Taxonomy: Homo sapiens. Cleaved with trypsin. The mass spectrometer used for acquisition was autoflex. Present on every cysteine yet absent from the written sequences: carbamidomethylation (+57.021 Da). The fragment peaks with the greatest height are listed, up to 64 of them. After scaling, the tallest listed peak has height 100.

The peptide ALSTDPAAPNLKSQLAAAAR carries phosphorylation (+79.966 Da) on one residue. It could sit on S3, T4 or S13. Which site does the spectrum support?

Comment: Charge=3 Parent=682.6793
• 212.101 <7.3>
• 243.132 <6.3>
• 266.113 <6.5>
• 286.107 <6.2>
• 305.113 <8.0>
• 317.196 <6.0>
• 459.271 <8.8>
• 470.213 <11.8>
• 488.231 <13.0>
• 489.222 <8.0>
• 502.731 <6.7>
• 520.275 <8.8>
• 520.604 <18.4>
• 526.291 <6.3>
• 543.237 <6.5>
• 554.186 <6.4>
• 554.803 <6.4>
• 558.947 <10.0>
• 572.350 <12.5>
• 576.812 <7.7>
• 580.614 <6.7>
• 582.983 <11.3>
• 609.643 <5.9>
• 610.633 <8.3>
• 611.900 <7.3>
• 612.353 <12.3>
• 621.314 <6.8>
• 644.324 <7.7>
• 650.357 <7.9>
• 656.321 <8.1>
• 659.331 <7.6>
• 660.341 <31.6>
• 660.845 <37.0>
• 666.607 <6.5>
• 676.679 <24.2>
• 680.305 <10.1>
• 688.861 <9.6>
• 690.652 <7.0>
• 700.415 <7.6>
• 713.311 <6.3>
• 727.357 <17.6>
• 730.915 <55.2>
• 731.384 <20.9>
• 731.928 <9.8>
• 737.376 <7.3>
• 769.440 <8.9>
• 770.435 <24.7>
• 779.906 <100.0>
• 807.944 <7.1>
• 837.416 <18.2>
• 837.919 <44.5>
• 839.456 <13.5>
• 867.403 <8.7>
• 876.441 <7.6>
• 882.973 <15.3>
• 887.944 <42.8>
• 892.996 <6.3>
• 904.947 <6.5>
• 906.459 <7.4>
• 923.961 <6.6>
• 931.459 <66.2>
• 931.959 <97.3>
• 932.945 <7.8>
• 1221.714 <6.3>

Looking at y12++ at 660.341, y14++ at 731.384 and y15++ at 779.906, the match is with S13, not with T4. Localization to S13 is in line with y12++ at 660.341, y15++ at 779.906 and y17++ at 887.944; localization to S3 is not. The site is S13: ALSTDPAAPNLKS(ph)QLAAAAR.

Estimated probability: 99%
Assigned peaks:
317.196,y3
459.271,y5
572.350,y6
700.415,y7
867.403,y8
554.803,y10++
660.341,y12++
731.384,y14++
779.906,y15++
837.416,y16++
887.944,y17++
931.459,y18++
488.231,b5
656.321,b7
727.357,b8
769.440,y8-H3PO4
1221.714,y12-H3PO4
730.915,y15-H3PO4++
688.861,b14-H3PO4++
676.679,precursor-H2O+++
212.101,internal PN
660.845,y12++ isotope
931.959,y18++ isotope